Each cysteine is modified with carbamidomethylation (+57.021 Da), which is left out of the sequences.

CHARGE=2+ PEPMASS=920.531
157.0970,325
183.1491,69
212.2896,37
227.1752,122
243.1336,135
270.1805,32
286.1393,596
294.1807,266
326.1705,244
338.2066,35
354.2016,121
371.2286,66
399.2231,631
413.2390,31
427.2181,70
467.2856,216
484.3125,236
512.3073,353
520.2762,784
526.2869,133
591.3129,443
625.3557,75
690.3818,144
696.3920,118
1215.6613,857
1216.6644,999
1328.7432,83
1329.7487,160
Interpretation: GVELLLPVDTVIAPEFK
Probability: 0.98
Molecular formula: C87H142N18O25
Intensity explained: 81%
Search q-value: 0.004
Observed mass: 1839.047 Da
Termini: one end was not made by the enzyme
Order not shown by the fragments: G1-V2, P7-I12, P14-E15, F16-K17
Identified fragments: b2 = 157.0970, int(LL) = 227.1752, int(EL) = 243.1336, b3 = 286.1393, y2 = 294.1807, a4 = 371.2286, b4 = 399.2231, a5 = 484.3125, b5 = 512.3073, y4 = 520.2762, y5 = 591.3129, int(PVDTVI) = 625.3557, y11 = 1215.6613, y11 13C = 1216.6644, y12 = 1328.7432

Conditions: Protease used: trypsin. Tandem mass spectra were obtained on Q Exactive HF.